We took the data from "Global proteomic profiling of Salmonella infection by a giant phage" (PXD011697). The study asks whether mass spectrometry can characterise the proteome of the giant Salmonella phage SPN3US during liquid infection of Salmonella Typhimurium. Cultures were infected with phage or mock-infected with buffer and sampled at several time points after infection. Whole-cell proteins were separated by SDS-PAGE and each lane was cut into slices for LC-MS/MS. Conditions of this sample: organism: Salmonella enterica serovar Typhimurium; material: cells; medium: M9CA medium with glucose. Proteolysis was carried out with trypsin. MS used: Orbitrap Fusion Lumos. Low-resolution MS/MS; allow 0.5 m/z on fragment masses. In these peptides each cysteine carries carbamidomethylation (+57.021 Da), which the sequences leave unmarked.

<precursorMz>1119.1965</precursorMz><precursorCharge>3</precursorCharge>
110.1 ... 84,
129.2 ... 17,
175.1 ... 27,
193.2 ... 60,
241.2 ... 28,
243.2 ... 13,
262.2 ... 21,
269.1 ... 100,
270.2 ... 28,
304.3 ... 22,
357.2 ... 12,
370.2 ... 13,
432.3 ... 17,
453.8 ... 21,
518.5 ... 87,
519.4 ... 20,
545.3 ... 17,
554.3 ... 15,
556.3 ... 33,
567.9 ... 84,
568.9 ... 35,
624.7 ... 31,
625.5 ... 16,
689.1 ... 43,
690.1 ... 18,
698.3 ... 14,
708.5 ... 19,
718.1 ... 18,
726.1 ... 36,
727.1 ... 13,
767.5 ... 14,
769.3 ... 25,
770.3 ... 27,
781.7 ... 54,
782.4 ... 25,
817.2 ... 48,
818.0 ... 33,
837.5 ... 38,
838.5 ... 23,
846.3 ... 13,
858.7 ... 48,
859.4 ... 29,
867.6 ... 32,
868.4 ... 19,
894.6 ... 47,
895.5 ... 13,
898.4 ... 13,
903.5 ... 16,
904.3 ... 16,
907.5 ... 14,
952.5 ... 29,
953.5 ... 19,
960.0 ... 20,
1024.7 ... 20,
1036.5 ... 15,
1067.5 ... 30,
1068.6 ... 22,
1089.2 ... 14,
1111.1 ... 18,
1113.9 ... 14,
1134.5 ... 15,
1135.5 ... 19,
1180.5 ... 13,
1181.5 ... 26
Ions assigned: 110.1 (immonium H); 175.1 (y1); 241.2 (a2); 269.1 (b2); 304.3 (y2); 370.2 (b3); 432.3 (y3); 453.8 (b9^2); 518.5 (b10^2); 545.3 (y4); 556.3 (b5); 567.9 (b11^2); 624.7 (b12^2); 689.1 (b13^2); 698.3 (b7); 708.5 (y5); 726.1 (b21^3); 769.3 (b8); 781.7 (b15^2); 817.2 (b16^2); 837.5 (y6); 838.5 (y6 13C); 867.6 (b17^2); 898.4 (y15^2); 952.5 (y7); 953.5 (y7 13C); 1067.5 (y8); 1068.6 (y8 13C); 1134.5 (b11); 1180.5 (y9)
Best candidate: HMTADAAAHEVIEGQATALEELDDEYLKER 99%
Elemental formula: C142H223N39O53S; Calculated monoisotopic mass: 3354.5674 Da; Backbone bonds with an ion: 22 of 29; Precursor neutral mass: 3354.568 Da; Residues the ladder does not order: H1-M2, A4-D5, G14-Q15, A18-E21